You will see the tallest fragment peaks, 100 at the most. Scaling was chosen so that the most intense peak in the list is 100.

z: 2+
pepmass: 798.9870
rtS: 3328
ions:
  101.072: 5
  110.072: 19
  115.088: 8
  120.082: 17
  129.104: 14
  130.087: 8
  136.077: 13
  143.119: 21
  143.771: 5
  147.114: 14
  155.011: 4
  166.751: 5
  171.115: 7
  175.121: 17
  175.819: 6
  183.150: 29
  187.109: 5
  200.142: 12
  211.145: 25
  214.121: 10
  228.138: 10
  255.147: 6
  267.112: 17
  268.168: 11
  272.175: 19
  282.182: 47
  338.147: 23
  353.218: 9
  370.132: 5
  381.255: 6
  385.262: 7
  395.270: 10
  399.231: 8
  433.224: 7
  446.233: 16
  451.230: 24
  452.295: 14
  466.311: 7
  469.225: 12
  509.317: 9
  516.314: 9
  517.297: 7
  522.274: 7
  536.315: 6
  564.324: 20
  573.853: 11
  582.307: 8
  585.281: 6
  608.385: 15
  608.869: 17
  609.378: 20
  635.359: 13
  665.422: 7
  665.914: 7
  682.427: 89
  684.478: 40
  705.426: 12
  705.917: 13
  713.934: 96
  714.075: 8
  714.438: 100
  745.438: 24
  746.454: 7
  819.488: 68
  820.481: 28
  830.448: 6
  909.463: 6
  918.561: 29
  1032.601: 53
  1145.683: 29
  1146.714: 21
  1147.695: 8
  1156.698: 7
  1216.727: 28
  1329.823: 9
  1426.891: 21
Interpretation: AVPLALNVHPSLLPR
Probability correct: 0.99
Mods: none
Chemical formula: C74H125N21O18
Calculated monoisotopic mass: 1595.9511 Da
Precursor error: +5.2 ppm
Explained intensity: 62%
Bond coverage: 11 of 14
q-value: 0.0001
Order taken from the database: A1-V2, P10-L12
Fragment annotation: y13^2+ M+1 at 714.44, y13^2+ at 713.93, y6 at 682.43, y7 at 819.49, y9 at 1032.60, internal PLA at 282.18, y10 at 1145.68, internal PL-28 at 183.15, y8 at 918.56, y11 at 1216.73, internal PL at 211.15, y13 at 1426.89, a2 at 143.12, y2 at 272.18, imm H at 110.07, y1 at 175.12, y11^2+ at 608.87, internal PLALNV at 608.39, b5 at 452.30, y13-17^2+ at 705.43, internal LN-28 at 200.14, b3 at 268.17, internal PLAL at 395.27, internal NV at 214.12, internal LN at 228.14, y12 at 1329.82, internal PLALN at 509.32, y12^2+ at 665.42, b2 at 171.12, y3 at 385.26, b4 at 381.26, y2-17 at 255.15

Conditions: The sample was obtained from Saccharomyces cerevisiae. The sample: material: mitochondria; genotype: fmp40 deletion; method: Orbitrap Exploris 480, DDA positive mode. Digestion of the proteins employed trypsin. Tandem mass spectra were obtained by HCD.